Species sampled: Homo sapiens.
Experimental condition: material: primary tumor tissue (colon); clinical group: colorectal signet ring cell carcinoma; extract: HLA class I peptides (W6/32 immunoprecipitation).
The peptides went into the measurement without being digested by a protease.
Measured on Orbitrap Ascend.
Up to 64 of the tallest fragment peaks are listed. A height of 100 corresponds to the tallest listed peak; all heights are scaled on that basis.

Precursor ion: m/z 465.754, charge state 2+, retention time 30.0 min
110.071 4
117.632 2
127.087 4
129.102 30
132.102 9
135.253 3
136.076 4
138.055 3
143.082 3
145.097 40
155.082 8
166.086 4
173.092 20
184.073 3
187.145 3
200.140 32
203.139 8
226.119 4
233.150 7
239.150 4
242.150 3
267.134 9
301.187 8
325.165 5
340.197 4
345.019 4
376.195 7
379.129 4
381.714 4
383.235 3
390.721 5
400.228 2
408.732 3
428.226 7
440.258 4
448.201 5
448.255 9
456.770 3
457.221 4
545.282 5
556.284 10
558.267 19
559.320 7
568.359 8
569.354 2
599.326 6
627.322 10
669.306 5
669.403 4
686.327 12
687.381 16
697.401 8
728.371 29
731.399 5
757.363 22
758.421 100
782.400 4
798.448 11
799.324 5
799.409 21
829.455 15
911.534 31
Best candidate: TAAQRAEAL, 99%
Modified residues: none; Formula: C38H67N13O14; Cleavages seen: 7 of 8; Source protein: Rap1 GTPase-activating protein 1 (RAP1GAP, P47736); Taxon: Homo sapiens; Order not fixed by the main ion series: R5-A6
Fragment ions:
110.071 4 ?
117.632 2 ?
127.087 4 ?
129.102 30 ?
132.102 9 y1
135.253 3 ?
136.076 4 ?
138.055 3 ?
143.082 3 internal AA
145.097 40 a2
155.082 8 b2-H2O
166.086 4 ?
173.092 20 b2
184.073 3 ?
187.145 3 ?
200.140 32 ?
203.139 8 y2
226.119 4 b3-H2O
233.150 7 ?
239.150 4 ?
242.150 3 ?
267.134 9 ?
301.187 8 ?
325.165 5 ?
340.197 4 ?
345.019 4 ?
376.195 7 ?
379.129 4 ?
381.714 4 ?
383.235 3 ?
390.721 5 ?
400.228 2 ?
408.732 3 ?
428.226 7 internal RAEA
440.258 4 ?
448.201 5 ?
448.255 9 ?
456.770 3 ?
457.221 4 ?
545.282 5 ?
556.284 10 ?
558.267 19 ?
559.320 7 y5
568.359 8 ?
569.354 2 ?
599.326 6 b6
627.322 10 ?
669.306 5 ?
669.403 4 ?
686.327 12 ?
687.381 16 y6
697.401 8 ?
728.371 29 b7
731.399 5 ?
757.363 22 ?
758.421 100 y7
782.400 4 ?
798.448 11 ?
799.324 5 ?
799.409 21 b8
829.455 15 y8
911.534 31 ?